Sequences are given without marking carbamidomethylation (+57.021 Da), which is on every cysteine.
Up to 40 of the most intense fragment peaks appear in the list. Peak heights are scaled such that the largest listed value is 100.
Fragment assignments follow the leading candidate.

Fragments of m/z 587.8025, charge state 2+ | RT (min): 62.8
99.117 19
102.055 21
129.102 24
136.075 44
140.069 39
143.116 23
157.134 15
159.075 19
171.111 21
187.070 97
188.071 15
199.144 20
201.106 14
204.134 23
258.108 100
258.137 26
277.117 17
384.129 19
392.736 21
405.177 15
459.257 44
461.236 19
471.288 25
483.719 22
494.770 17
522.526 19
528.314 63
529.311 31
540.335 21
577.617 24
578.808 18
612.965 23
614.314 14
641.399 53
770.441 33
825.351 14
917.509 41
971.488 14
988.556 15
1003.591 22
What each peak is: y2 204.134 | y5 471.288 | y6 528.314 | y7 641.399 | y8 770.441 | y9 917.509 | y9^2+ 459.257 | y10 988.556 | b2 187.070 | b3 258.108 | b4 405.177 | b10 971.488 | y1-H2O 129.102 | a2 159.075 | precursor-H2O^2+ 578.808 | int(IG) 171.111 | int(FE) 277.117 | int(AFEI) 461.236 | immonium E 102.055
Ranked matches: {"DAAFEIGPGLGK": 0.90}
Modified residues: none
Formula: C53H83N13O17
Calculated monoisotopic mass: 1173.6030 Da
Explained intensity: 59%
Bond coverage: 7 of 11
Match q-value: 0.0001
Species: Haloferax mediterranei
Measured neutral mass: 1173.590 Da

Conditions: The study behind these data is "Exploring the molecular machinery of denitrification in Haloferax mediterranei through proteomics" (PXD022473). The sample originates from Haloferax mediterranei ATCC 33500. Experimental condition: strain: R-4 (ATCC 33500); material: membrane fraction (detergent micelles); genotype: wild type; treatment: anaerobic with 50 mM nitrate (denitrifying); time: 6 days anaerobic incubation; medium: 20% salt water with 0.5% yeast extract; extract: Triton X-100 solubilised membrane proteins; method: reversed-phase peptide LC, positive ESI QTOF, Auto MS/MS. Digestion of the proteins employed trypsin. Tandem mass spectra were obtained by CID.